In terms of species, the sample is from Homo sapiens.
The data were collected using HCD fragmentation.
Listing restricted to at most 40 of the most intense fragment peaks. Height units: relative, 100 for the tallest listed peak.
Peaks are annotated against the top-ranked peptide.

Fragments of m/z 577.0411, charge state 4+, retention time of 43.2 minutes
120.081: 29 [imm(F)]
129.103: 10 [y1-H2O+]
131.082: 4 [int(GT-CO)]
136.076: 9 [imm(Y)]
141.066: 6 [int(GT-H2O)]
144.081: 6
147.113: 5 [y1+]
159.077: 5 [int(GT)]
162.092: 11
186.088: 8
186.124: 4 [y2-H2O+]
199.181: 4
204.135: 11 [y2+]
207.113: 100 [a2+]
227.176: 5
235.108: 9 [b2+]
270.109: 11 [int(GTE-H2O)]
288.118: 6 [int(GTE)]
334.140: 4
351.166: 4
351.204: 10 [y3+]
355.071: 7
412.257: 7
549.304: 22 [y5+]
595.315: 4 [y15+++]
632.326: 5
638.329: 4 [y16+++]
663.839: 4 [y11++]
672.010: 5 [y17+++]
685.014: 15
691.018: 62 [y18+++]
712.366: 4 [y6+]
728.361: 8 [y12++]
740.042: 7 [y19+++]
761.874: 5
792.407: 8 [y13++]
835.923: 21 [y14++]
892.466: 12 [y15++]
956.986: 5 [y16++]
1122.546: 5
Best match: SFGTELSKEDRETLYPTFGK - secure, 99%
Modified residues: none | Precursor mass error: +3.4 ppm | Matched intensity: 82% | From protein: V-type proton ATPase subunit d 2 (ATP6V0D2, Q8N8Y2) | Location: 227-246 | Protein's organism: Homo sapiens | Measured neutral mass: 2304.135 Da